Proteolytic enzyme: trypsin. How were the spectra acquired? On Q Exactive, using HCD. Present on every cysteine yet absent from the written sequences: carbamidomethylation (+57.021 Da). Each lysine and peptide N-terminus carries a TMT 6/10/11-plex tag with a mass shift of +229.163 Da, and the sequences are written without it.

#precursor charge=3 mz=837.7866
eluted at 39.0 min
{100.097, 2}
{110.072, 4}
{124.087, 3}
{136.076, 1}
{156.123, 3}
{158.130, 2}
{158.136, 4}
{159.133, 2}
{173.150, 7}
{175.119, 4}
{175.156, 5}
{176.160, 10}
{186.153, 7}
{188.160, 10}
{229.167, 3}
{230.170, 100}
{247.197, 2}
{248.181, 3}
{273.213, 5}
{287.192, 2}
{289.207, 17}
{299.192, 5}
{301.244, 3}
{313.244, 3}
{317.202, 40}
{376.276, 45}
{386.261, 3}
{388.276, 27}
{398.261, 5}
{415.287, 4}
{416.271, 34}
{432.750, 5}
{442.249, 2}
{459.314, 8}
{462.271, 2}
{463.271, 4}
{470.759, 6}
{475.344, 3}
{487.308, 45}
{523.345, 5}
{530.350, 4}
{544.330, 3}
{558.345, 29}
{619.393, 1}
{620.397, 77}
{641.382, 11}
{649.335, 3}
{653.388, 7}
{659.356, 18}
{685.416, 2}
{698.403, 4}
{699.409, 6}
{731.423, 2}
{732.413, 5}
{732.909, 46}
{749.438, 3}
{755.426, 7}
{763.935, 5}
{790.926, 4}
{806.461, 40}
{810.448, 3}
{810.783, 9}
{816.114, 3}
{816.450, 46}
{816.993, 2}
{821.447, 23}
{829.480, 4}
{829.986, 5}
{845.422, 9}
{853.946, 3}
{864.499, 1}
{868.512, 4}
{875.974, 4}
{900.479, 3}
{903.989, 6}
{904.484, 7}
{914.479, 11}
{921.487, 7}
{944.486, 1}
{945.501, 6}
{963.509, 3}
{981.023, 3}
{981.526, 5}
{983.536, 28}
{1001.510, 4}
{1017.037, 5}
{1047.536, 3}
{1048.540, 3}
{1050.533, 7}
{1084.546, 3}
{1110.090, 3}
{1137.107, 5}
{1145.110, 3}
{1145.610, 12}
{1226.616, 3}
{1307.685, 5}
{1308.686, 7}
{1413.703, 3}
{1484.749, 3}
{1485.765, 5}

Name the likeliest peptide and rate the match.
{"SVAAM[Oxidation]GGIDGKEDGEPFK": "very strong"}

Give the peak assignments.
tag ion (230.170) | a1 (289.207) | b1 (317.202) | y1 (376.276) | a2 (388.276) | b2-H2O (398.261) | internal GK (415.287) | b2 (416.271) | a3 (459.314) | b3 (487.308) | y2 (523.345) | a4 (530.350) | internal GKE (544.330) | b4 (558.345) | y3 (620.397) | b5-CH4SO (641.382) | internal DGKE (659.356) | b6-CH4SO (698.403) | y4-NH3 (732.413) | y9^2 (732.909) | y4 (749.438) | b7-CH4SO (755.426) | y5 (806.461) | p-CH4SO^3 (816.450) | b8-CH4SO (868.512) | y13^2 (903.989) | y13^2 M+1 (904.484) | y6 (921.487) | b9-CH4SO (983.536) | b9 (1047.536) | y16^2 (1048.540) | y7 (1050.533)

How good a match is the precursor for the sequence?
Computed m/z 837.7838, giving +3.4 ppm error.

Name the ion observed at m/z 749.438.
mz=749.438; ion=y4; description=the last 4 residues (EPFK), charge 1+

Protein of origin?
Nebulin-related-anchoring protein (Nrap, Q80XB4), residues 79 to 96.